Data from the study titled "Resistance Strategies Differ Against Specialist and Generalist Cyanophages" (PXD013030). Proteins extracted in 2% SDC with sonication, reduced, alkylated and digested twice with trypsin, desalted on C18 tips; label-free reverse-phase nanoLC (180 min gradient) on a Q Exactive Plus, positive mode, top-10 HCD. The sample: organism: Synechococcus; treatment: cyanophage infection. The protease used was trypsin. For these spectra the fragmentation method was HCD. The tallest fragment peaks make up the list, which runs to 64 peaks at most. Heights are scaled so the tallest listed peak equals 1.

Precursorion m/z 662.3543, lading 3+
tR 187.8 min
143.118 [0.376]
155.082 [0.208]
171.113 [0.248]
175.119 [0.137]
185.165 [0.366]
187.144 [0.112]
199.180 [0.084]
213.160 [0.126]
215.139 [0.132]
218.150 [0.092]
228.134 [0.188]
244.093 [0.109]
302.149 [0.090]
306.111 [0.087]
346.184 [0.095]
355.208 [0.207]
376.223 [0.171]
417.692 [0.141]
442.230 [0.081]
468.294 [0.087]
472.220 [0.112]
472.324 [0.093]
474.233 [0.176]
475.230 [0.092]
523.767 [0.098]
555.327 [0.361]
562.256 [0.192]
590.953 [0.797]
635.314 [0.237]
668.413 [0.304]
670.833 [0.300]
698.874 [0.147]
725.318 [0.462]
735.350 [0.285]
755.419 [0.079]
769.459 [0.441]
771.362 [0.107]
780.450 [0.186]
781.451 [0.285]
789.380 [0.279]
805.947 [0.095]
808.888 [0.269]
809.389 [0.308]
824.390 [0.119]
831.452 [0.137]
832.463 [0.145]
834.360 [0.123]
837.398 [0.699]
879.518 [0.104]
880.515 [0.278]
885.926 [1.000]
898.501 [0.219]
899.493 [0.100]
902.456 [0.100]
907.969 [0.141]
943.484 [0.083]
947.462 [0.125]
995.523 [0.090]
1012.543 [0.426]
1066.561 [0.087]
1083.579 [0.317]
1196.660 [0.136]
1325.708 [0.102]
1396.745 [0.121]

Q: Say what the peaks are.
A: 218.150 [y2], 355.208 [y3], 468.294 [y4], 555.327 [y5], 668.413 [y6], 769.459 [y7], 898.501 [y8], 1012.543 [y9], 1083.579 [y10], 1196.660 [y11], 1325.708 [y12], 1396.745 [y13], 698.874 [y13 2+], 755.419 [y14 2+], 805.947 [y15 2+], 907.969 [y17 2+], 943.484 [y18 2+], 171.113 [b2], 228.134 [b3], 789.380 [b8], 902.456 [b9], 376.223 [y7-H2O 2+], 995.523 [y9-NH3], 1066.561 [y10-NH3], 771.362 [b8-H2O], 143.118 [a2], 306.111 [int(GM[Oxidation]T)]

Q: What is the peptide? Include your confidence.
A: VAGM[Oxidation]TLAELANETLSLHAK
Match confidence: confident
Other possibilities: -

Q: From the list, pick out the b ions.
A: b2, b3, b8 and b9.

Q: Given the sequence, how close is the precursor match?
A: +5.6 ppm, based on a calculated m/z of 662.3506.

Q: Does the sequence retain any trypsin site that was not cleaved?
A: None were missed.